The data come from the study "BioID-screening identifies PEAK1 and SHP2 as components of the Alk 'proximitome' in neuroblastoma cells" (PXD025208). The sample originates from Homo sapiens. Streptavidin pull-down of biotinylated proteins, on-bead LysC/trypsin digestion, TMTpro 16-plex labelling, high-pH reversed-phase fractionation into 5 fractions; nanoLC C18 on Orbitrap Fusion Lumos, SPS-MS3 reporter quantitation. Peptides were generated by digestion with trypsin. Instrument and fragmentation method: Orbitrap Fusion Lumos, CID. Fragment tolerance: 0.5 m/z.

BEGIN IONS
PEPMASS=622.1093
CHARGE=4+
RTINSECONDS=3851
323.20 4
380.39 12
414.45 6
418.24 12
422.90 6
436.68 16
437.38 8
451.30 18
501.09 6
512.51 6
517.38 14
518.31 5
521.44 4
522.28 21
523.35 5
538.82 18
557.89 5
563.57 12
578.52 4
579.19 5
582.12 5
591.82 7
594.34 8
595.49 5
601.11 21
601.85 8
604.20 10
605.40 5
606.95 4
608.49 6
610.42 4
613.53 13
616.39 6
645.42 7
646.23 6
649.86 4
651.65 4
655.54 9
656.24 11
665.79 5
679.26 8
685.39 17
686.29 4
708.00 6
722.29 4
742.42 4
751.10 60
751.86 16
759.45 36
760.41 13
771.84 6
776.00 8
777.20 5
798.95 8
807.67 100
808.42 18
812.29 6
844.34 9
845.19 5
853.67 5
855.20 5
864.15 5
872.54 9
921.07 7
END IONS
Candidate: [+304.2071]-IVQNILGNEHQHLYAK[+304.2071]
Reliability: very strong
Mods: a TMTpro tag on the N-terminus and a TMTpro tag on K16
Share of listed intensity explained: 61%
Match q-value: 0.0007
Protein's organism: Homo sapiens
Measured neutral mass: 2484.408 Da
Interpreted peaks:
- b4^2, 380.39
- b1, 418.24
- y1, 451.30
- b2, 517.38
- b2 M+1, 518.31
- y2, 522.28
- y2 M+1, 523.35
- y11^3, 538.82
- b12^3, 563.57
- y7^2 or b13^3, 601.11
- b3, 645.42
- b14^3, 655.54
- b15^3, 679.26
- y3, 685.39
- y3 M+1, 686.29
- y10^2, 751.10
- b4, 759.45
- b4 M+1, 760.41
- b11^2, 776.00
- y11^2, 807.67
- b12^2, 844.34
- y12^2, 864.15
- b5, 872.54
- y13^2, 921.07